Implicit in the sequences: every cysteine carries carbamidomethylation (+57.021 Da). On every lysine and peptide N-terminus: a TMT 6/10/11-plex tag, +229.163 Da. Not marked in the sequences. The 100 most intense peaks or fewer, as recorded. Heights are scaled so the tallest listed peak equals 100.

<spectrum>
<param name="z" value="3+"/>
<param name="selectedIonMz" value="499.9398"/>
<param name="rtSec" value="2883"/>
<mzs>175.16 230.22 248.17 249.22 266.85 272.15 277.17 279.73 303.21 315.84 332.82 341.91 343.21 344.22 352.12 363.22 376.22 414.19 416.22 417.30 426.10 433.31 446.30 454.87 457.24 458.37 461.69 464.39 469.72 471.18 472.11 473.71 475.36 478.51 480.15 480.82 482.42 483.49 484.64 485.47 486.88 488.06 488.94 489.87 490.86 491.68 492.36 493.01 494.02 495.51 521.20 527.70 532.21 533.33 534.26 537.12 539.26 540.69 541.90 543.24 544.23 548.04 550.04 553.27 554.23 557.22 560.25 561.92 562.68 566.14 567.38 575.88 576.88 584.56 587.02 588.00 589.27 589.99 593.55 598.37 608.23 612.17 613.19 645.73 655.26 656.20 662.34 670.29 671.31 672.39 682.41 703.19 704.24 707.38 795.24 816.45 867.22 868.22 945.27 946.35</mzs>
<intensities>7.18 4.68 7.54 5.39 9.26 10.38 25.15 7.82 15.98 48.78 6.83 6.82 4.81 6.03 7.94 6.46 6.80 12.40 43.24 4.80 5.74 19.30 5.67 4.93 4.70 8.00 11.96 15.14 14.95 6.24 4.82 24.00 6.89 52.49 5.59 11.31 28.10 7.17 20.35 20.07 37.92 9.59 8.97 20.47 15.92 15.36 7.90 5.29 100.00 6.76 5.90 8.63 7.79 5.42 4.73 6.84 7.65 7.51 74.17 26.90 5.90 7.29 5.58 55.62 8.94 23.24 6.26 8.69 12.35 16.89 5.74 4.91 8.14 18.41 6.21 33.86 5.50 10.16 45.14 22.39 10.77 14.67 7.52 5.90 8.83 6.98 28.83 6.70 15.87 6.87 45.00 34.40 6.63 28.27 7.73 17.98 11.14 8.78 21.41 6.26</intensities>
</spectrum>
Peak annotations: {"175.16": "y1", "303.21": "y2", "416.22": "y3", "553.27": "y4", "277.17": "y4(2+)", "682.41": "y5", "795.24": "y6", "478.51": "y7(2+)", "343.21": "b1", "414.19": "b2", "543.24": "b3", "703.19": "b4", "816.45": "b5", "945.27": "b6", "541.90": "b7(2+)", "598.37": "b8(2+)", "662.34": "b9(2+)", "464.39": "b6-H2O(2+)", "494.02": "parent-H2O(3+)", "417.30": "y3+i", "544.23": "b3+i", "554.23": "y4+i", "704.24": "b4+i", "946.35": "b6+i"}
Proposed sequence: LAECLEHLQR
Match confidence: 0.99
Calculated monoisotopic mass: 1496.7972 Da
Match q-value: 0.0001
From protein: Calmodulin-binding transcription activator 1 (Camta1, A2A891)
Organism: Mus musculus
Order not fixed by the main ion series: none

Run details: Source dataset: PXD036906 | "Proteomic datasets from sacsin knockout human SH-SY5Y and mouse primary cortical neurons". Sample origin: Mus musculus. Proteins were subjected to digestion with trypsin. Method used for fragmentation: CID. MS2 resolution: low (0.5 m/z tolerance).